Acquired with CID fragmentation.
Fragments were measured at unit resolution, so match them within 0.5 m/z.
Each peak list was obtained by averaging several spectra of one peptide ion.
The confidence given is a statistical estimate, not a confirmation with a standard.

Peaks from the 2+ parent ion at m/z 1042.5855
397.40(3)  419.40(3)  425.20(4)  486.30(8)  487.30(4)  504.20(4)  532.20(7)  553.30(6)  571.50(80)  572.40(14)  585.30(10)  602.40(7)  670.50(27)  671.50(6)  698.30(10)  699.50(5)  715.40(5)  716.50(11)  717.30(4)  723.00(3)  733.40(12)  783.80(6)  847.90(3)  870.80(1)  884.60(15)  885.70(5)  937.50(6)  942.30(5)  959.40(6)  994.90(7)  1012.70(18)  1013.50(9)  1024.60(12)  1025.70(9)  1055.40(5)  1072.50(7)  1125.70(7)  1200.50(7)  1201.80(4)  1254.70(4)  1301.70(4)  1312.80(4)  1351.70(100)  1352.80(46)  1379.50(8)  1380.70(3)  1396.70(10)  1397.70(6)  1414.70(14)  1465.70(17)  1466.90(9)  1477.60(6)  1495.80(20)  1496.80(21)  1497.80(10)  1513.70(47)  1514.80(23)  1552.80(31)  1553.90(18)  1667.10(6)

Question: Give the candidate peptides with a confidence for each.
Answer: FGDVISNPEIQTLVPTLLK
Confidence: 0.99

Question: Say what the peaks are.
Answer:
* 419.40 = b4
* 504.20 = a5
* 532.20 = b5
* 553.30 = y5-H2O
* 571.50 = y5
* 572.40 = y5 isotope
* 670.50 = y6
* 671.50 = y6 isotope
* 715.40 = b7-H2O
* 716.50 = b7-NH3
* 733.40 = b7
* 884.60 = y8
* 885.70 = y8 isotope
* 942.30 = b9-NH3
* 959.40 = b9
* 1012.70 = y9
* 1055.40 = b10-NH3
* 1072.50 = b10
* 1125.70 = y10
* 1200.50 = b11
* 1254.70 = y11
* 1301.70 = b12
* 1351.70 = y12
* 1352.80 = y12 isotope
* 1396.70 = b13-H2O
* 1414.70 = b13
* 1465.70 = y13
* 1495.80 = b14-H2O
* 1496.80 = b14-NH3
* 1497.80 = b14-NH3 isotope
* 1513.70 = b14
* 1514.80 = b14 isotope
* 1552.80 = y14
* 1553.90 = y14 isotope